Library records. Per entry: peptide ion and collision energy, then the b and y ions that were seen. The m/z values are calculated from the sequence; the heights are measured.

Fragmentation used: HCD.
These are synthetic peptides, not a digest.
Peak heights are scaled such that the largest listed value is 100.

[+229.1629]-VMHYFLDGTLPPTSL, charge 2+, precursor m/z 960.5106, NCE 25
417.234 : 4 = y4
514.287 : 100 = y5
568.294 : 3 = b7²⁺
596.805 : 1 = b8²⁺
597.338 : 2 = b3
627.371 : 3 = y6
647.329 : 7 = b9²⁺
703.871 : 4 = b10²⁺
752.397 : 3 = b11²⁺
760.401 : 3 = b4
907.470 : 3 = b5
1020.554 : 2 = b6
1135.581 : 5 = b7
1192.602 : 1 = b8
1293.650 : 7 = b9
1406.734 : 29 = b10

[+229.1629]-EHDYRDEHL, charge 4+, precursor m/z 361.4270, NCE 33
132.102 : 29 = y1
248.639 : 40 = b2²⁺
269.161 : 10 = y2
306.153 : 35 = b3²⁺
310.826 : 5 = b5³⁺
335.169 : 1 = y5²⁺
349.168 : 28 = b6³⁺
359.213 : 100 = b1
362.165 : 3 = y8³⁺
387.685 : 4 = b4²⁺
392.182 : 11 = b7³⁺
398.203 : 4 = y3
416.701 : 18 = y6²⁺
437.869 : 2 = b8³⁺
465.735 : 6 = b5²⁺
474.215 : 12 = y7²⁺
496.272 : 17 = b2
523.249 : 54 = b6²⁺
542.744 : 2 = y8²⁺
587.770 : 40 = b7²⁺
611.299 : 70 = b3
774.362 : 2 = b4

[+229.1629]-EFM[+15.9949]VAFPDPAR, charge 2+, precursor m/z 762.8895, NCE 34
175.119 : 13 = y1
343.209 : 100 = y3
359.213 : 9 = b1
506.281 : 5 = b2
555.289 : 2 = y5
653.317 : 3 = b3
702.357 : 2 = y6
752.385 : 3 = b4
773.394 : 2 = y7
823.422 : 4 = b5
872.462 : 1 = y8
970.491 : 4 = b6
1182.570 : 8 = b8

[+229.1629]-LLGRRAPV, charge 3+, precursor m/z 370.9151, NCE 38
215.139 : 62 = y2
286.176 : 3 = y3
328.204 : 8 = y6²⁺
335.234 : 15 = b4²⁺
343.254 : 100 = b1
384.746 : 15 = y7²⁺
413.285 : 6 = b5²⁺
442.277 : 9 = y4
456.338 : 9 = b2
513.360 : 5 = b3
669.461 : 5 = b4

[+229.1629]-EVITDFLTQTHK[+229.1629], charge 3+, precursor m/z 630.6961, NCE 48
257.171 : 17 = y2²⁺
307.695 : 3 = y3²⁺
359.213 : 44 = b1
376.276 : 60 = y1
458.281 : 61 = b2
513.335 : 29 = y2
571.365 : 30 = b3
614.382 : 15 = y3
672.413 : 9 = b4
742.441 : 3 = y4
787.440 : 100 = b5
843.489 : 4 = y5
934.508 : 13 = b6
1047.592 : 2 = b7